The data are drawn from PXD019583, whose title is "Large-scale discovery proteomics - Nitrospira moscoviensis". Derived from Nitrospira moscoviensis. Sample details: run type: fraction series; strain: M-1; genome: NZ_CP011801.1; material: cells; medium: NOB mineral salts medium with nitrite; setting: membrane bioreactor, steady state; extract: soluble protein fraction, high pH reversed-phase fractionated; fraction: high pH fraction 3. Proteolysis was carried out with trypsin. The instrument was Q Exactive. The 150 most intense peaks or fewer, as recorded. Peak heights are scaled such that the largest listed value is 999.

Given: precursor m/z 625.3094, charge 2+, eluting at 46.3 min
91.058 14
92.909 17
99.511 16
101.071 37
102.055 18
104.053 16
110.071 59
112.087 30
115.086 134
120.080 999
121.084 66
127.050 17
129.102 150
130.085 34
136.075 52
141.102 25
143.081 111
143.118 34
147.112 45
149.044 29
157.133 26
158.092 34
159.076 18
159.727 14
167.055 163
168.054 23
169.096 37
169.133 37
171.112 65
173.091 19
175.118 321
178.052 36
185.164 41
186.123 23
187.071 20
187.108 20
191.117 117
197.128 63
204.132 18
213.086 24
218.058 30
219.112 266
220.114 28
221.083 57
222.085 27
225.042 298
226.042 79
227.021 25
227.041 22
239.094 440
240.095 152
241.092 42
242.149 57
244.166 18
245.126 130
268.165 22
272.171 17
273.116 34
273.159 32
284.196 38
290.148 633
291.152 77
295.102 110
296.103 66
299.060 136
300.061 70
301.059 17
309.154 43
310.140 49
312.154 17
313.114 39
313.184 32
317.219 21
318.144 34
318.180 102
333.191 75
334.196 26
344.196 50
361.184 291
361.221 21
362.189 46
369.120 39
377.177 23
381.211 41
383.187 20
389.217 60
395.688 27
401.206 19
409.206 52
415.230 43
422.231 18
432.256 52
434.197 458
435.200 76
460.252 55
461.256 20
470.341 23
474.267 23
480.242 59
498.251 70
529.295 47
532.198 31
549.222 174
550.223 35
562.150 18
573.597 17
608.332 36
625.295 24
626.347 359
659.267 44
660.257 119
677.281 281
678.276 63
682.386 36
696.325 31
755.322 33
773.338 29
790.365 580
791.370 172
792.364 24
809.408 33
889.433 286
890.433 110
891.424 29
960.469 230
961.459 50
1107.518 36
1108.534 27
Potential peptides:
- AAFAVLQDGSDR	confident
Elemental formula: C53H84N16O19
Monoisotopic mass: 1248.6099 Da
Error: -4.5 ppm
Protein's organism: Nitrospira moscoviensis
Order not fixed by the main ion series: none
Identified fragments: 101.071 = immonium Q, 112.087 = immonium R-NH3, 115.086 = a2+, 120.080 = immonium F, 121.084 = immonium F isotope, 143.081 = b2+, 143.118 = int(AV-CO), 158.092 = y1-NH3+, 171.112 = int(AV), 175.118 = y1+, 191.117 = int(AF-CO), 219.112 = int(AF), 220.114 = int(AF) isotope, 242.149 = int(LQ), 273.116 = y2-NH3+, 284.196 = int(AVL), 290.148 = b3+, 291.152 = b3+ isotope, 318.180 = int(FAV), 333.191 = a4+, 334.196 = a4+ isotope, 361.184 = b4+, 362.189 = b4+ isotope, 377.177 = y3+, 389.217 = int(AFAV), 395.688 = y7++, 432.256 = a5+, 434.197 = y4+, 435.200 = y4+ isotope, 460.252 = b5+, 461.256 = b5+ isotope, 532.198 = y5-NH3+, 549.222 = y5+, 550.223 = y5+ isotope, 659.267 = y6-H2O+, 660.257 = y6-NH3+, 677.281 = y6+, 773.338 = y7-NH3+, 790.365 = y7+, 791.370 = y7+ isotope, 889.433 = y8+, 890.433 = y8+ isotope, 960.469 = b10+